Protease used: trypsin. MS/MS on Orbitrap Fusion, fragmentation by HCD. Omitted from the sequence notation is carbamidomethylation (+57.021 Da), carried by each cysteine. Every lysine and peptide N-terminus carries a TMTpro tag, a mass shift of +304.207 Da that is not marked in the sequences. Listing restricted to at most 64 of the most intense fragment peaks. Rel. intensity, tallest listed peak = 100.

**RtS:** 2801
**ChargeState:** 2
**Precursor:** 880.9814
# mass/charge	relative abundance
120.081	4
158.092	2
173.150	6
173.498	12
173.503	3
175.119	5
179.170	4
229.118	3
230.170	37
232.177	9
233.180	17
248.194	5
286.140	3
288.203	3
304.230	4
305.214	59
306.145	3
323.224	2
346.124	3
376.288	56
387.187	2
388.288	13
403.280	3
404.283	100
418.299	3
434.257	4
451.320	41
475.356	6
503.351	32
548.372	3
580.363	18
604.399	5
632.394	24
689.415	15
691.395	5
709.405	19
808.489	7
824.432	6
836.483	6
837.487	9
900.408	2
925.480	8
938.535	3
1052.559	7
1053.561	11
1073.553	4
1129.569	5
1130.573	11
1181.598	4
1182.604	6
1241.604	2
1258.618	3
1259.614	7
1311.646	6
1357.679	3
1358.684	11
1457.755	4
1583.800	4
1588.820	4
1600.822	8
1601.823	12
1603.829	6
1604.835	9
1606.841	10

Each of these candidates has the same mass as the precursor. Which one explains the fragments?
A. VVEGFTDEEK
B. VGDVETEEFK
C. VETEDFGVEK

VVEGFTDEEK, candidate A.

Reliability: firm
Assigned peaks:
120.081  Imm-F
229.118  int. VE
286.140  int. VEG
305.214  cleaved tag
306.145  int. GFT
346.124  int. TDE
376.288  a1
404.283  b1
451.320  y1
475.356  a2
503.351  b2
580.363  y2
604.399  a3
632.394  b3
689.415  b4
691.395  y3-18
709.405  y3
808.489  a5
824.432  y4
836.483  b5
925.480  y5
1052.559  b7
1129.569  y7
1181.598  b8
1258.618  y8
1357.679  y9